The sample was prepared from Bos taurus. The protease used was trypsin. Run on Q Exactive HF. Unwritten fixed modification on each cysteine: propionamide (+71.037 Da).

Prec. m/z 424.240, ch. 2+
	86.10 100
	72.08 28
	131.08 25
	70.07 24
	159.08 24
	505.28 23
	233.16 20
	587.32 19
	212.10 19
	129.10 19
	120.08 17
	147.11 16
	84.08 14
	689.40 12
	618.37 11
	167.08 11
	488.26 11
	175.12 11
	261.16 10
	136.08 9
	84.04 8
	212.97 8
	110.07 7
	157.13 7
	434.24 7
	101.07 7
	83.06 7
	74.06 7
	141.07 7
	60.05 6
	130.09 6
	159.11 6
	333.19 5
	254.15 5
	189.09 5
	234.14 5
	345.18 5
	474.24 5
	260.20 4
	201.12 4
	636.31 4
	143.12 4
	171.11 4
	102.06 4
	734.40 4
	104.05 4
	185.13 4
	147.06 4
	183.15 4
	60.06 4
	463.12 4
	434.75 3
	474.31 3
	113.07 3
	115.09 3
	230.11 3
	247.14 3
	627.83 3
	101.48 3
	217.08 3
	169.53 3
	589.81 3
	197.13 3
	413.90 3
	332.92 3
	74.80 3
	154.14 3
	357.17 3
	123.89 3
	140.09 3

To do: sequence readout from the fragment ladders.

For precursor m/z 424.240 and charge 2+: neutral mass 846.465 Da.

The y series goes from the C-terminus, and its starting value is water plus a proton (19.018):
y1 147.11: +128.09 = K
y2 260.20: +113.09 = L/I
y3 434.24: +174.04 = C(+71.04)
y4 505.28: +71.04 = A
y5 618.37: +113.09 = L/I
y6 689.40: +71.03 = A
MH+ - last y ion: 158.07 = a mass that would fit A + S, or G + T

b ions: N-terminus first, starting mass one proton (1.007):
b2 159.08: +158.07 = a mass that would fit A + S, or G + T
b3 230.11: +71.03 = A

These singly charged ions give only part of the sequence: {158.07}ALACLK. Mass does not tell L from I, so L stands for either.

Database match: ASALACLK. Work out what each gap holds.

158.07 = AS (calculated 158.069)
Peptide mass: 846.463 Da (calculated).

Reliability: confident, 99%
Labelled peaks: 86.10 [imm. L/I], 131.08 [a2], 159.08 [b2], 505.28 [y4], 212.10 [b3-H2O], 129.10 [y1-H2O], 147.11 [y1], 84.08 [imm. K-NH3], 689.40 [y6], 618.37 [y5], 157.13 [int(AL-CO)], 434.24 [y3], 141.07 [b2-H2O], 60.05 [imm. S], 130.09 [y1-NH3], 260.20 [y2], 185.13 [int(AL)], 230.11 [b3]